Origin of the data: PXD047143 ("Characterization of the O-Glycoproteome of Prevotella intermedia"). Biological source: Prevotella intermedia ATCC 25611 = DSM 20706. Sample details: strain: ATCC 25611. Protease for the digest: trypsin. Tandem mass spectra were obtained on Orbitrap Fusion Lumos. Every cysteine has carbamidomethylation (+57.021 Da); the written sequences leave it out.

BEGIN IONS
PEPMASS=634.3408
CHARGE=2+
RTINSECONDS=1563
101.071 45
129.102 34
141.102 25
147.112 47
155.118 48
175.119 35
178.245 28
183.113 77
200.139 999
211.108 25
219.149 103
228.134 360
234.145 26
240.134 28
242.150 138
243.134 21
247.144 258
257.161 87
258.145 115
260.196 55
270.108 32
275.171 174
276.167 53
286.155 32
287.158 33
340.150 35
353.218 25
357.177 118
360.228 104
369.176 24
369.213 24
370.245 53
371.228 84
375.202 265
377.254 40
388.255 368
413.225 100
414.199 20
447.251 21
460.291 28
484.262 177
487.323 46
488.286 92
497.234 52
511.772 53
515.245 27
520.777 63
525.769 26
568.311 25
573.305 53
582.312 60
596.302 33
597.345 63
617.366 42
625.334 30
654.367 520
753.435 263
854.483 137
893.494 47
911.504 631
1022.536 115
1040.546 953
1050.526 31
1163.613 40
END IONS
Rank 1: NIEGTVGIAHTR, probability 99%
Mods: none
Share of listed intensity explained: 69%
Cleavages seen: 10 of 11
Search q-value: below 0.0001
Observed mass: 1266.667 Da
Identified fragments:
| m/z | ion |
|---|---|
| 200.139 | a2 |
| 1040.546 | y10 |
| 911.504 | y9 |
| 654.367 | y6 |
| 228.134 | b2 |
| 753.435 | y7 |
| 484.262 | y4 |
| 242.150 | int GIA |
| 854.483 | y8 |
| 357.177 | b3 |
| 1022.536 | y10-18 |
| 258.145 | int GTV |
| 413.225 | y3 |
| 371.228 | int TVGI |
| 597.345 | y5 |
| 520.777 | y10(2+) |
| 511.772 | y10-18(2+) |
| 276.167 | y2 |
| 497.234 | b5-18 |
| 893.494 | y9-18 |
| 175.119 | y1 |
| 340.150 | b3-17 |
| 596.302 | b6-18 |
| 625.334 | precursor-18(2+) |
| 240.134 | int GTV-18 |
| 515.245 | b5 |
| 568.311 | y11-18(2+) |
| 211.108 | b2-17 |
| 243.134 | int IE |
| 447.251 | y9-18(2+) |
| 414.199 | b4 |